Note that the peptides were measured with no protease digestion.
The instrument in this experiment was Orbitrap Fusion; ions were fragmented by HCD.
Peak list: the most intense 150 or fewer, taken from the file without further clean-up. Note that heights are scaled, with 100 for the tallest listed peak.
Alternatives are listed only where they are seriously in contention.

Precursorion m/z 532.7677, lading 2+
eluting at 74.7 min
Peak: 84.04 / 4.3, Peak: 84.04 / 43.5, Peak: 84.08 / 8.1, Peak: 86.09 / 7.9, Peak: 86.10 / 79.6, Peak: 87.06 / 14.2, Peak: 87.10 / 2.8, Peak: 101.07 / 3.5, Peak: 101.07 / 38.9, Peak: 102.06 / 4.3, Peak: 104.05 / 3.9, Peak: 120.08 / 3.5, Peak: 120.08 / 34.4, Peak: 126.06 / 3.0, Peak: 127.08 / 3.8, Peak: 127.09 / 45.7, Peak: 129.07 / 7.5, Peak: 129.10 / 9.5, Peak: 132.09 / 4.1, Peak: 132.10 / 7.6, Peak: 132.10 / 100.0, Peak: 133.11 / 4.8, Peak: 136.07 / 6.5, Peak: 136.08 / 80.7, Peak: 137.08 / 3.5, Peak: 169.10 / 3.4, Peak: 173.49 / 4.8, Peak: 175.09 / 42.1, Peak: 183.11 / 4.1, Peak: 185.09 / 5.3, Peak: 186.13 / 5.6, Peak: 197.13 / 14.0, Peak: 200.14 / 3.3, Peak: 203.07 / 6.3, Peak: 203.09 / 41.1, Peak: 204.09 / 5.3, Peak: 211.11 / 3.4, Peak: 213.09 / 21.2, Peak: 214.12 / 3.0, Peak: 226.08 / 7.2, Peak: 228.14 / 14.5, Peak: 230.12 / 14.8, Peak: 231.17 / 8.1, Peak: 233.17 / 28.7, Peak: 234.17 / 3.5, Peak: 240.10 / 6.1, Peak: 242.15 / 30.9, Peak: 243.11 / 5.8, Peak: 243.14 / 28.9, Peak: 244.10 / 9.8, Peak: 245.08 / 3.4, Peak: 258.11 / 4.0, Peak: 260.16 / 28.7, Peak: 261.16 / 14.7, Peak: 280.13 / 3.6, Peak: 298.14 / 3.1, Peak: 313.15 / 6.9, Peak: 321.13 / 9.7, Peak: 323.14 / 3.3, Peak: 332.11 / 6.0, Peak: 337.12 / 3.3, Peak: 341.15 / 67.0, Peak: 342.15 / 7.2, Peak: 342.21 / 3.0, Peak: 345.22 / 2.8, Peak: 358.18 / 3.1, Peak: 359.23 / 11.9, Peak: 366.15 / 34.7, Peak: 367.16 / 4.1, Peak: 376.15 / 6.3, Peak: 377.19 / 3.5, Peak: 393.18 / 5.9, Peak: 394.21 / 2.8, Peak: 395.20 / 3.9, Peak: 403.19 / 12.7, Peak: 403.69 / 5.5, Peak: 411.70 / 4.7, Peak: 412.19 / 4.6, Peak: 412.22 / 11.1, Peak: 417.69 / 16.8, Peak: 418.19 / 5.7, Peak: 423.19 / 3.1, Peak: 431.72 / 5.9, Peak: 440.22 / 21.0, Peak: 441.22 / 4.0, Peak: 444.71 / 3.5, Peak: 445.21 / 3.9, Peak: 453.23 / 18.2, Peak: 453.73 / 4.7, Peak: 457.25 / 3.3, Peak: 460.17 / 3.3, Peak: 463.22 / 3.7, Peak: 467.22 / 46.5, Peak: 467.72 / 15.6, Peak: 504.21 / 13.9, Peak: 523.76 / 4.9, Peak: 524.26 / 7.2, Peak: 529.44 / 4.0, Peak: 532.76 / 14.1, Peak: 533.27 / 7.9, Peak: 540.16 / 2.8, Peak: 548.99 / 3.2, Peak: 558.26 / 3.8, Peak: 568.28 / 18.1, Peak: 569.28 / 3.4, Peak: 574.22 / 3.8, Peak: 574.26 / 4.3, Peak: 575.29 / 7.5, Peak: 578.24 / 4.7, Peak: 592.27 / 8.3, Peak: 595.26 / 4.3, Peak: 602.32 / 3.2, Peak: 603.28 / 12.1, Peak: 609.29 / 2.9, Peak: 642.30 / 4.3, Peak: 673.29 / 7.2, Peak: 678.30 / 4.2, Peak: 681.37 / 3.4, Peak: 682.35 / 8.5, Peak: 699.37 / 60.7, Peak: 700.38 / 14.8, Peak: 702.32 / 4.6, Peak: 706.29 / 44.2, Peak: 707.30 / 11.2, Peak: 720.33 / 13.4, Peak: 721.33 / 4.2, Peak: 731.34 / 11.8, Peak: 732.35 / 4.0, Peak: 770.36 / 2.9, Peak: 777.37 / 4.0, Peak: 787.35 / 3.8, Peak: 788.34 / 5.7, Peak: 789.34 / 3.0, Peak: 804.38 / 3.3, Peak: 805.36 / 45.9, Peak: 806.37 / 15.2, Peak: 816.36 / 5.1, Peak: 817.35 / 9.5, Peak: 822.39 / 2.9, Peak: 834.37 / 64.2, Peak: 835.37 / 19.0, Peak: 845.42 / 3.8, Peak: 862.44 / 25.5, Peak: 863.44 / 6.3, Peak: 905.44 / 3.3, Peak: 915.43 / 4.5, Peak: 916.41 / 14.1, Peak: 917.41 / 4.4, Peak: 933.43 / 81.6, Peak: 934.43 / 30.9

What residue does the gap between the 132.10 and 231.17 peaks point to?
The step is 99.07; valine (V) has residue mass 99.07 and matches it.

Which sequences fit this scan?
FLSDEQNVL (0.99)

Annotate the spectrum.
84.04 (E-H2O immonium), 86.10 (L/I immonium), 87.06 (N immonium), 87.10 (L/I immonium M+1), 101.07 (Q immonium), 102.06 (E immonium), 120.08 (F immonium), 132.10 (y1), 133.11 (y1 M+1), 231.17 (y2), 233.17 (a2), 234.17 (a2 M+1), 261.16 (b2), 332.11 (SDE internal), 345.22 (y3), 445.21 (b4-H2O), 460.17 (SDEQ internal), 463.22 (b4), 524.26 (parent-NH3++), 574.26 (b5-H2O), 592.27 (b5), 602.32 (y5), 702.32 (b6-H2O), 720.33 (b6), 721.33 (b6 M+1), 787.35 (y7-NH3), 804.38 (y7), 816.36 (b7-H2O), 817.35 (b7-NH3), 834.37 (b7), 835.37 (b7 M+1), 915.43 (b8-H2O), 916.41 (b8-NH3), 917.41 (b8-NH3 M+1)
Looks chimeric with: AMYPDQVQL/2 at m/z 532.76, with 203.09 (b2), 260.16 (y2), 359.23 (y3), 366.15 (b3), 578.24 (b5), 699.37 (y6), 706.29 (b6), 805.36 (b7), 862.44 (y7)